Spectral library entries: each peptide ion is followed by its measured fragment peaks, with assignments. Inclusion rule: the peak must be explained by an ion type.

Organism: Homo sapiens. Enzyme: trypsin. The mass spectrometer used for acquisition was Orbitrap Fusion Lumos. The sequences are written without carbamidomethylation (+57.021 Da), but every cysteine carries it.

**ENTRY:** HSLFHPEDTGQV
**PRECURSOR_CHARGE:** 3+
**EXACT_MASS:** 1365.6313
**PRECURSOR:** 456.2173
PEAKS
(101.072,25) [Imm-Q]
(110.072,100) [Imm-H]
(118.087,50) [y1]
(120.081,28) [Imm-F]
(199.108,17) [int. PE-CO]
(225.099,34) [b2]
(227.103,26) [int. PE]
(229.118,35) [y2-NH3]
(285.135,19) [int. FH]
(342.131,21) [int. PED]
(424.708,21) [b7^2]
(473.215,15) [b8-H2O^2]
(482.222,41) [b8^2]
(485.248,19) [b4]
(500.198,20) [int. PEDTG]
(523.737,32) [b9-H2O^2]
(532.745,23) [b9^2]
(552.250,35) [b10-H2O^2]
(561.257,52) [b10^2]
(594.318,27) [a5]
(604.302,17) [b5-H2O]
(622.313,49) [b5]
Est. probability: 0.99